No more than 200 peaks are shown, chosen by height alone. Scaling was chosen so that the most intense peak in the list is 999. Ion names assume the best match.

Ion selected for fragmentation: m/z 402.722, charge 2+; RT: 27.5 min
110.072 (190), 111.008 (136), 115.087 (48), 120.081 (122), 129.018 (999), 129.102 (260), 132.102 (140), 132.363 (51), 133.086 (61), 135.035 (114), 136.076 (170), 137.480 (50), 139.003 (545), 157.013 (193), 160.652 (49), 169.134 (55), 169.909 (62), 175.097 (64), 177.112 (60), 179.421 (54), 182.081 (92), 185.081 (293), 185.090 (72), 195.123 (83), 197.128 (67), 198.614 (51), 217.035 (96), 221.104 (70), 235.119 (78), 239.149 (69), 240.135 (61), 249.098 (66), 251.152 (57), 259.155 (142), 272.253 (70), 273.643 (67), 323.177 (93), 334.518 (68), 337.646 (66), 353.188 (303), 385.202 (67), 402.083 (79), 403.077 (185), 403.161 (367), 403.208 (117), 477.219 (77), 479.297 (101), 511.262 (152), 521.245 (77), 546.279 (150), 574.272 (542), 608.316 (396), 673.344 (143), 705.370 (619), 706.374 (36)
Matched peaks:
y1: 132.102
y6: 511.262
y7: 608.316
y8: 705.370
y8++: 353.188
b2: 197.128
b8: 673.344
a2: 169.134
internal-PHGGGA: 477.219
immonium H: 110.072
y8 isotope: 706.374
Shortlist:
1. VPPHGGGAL - 99%
Elemental formula: C36H57N11O10 | Neutral mass: 803.429 Da

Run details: The sample originates from Homo sapiens. The sample: material: primary tumor tissue (colon); clinical group: colorectal adenocarcinoma; extract: HLA class I peptides (W6/32 immunoprecipitation). No protease digestion was performed before the peptides were measured. Instrument used: Orbitrap Ascend.